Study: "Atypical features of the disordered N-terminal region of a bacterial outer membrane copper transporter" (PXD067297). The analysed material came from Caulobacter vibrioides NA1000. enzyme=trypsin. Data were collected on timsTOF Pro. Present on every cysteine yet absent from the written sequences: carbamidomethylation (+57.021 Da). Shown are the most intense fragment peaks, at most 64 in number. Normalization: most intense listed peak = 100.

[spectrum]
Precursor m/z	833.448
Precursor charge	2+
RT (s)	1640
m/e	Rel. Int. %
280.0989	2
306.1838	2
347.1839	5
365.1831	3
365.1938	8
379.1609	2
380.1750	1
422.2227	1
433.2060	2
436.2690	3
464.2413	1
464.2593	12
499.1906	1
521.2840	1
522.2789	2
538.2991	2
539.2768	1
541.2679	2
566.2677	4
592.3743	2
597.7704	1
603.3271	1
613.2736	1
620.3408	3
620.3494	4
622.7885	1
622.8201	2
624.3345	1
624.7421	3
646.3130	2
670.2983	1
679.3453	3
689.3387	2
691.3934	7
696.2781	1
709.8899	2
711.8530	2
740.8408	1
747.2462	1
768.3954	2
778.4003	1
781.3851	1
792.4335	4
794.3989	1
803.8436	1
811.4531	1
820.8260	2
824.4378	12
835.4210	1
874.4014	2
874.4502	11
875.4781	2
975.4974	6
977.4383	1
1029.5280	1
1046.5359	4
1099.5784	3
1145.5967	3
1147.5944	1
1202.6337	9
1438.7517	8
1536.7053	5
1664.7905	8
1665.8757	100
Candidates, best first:
- LNHVGVATPSIDESVK | very likely, 90%
Molecular formula: C72H120N20O25
Calculated monoisotopic mass: 1664.8733 Da
Bonds covered: 7 of 15
Protein: Methylmalonyl CoA epimerase (CCNA_02011, A0A0H3C7Z1)
Protein's organism: Caulobacter vibrioides
Precursor neutral mass: 1664.881 Da
Explained peaks:
874.4502: y8+
975.4974: y9+
1046.5359: y10+
1145.5967: y11+
1202.6337: y12+
1438.7517: y14+
365.1938: b3+
464.2593: b4+
521.2840: b5+
620.3494: b6+
691.3934: b7+
792.4335: b8+
768.3954: y15-NH3++
347.1839: b3-H2O+
603.3271: b6-NH3+
436.2690: a4+
824.4378: precursor-H2O++
1665.8757: precursor+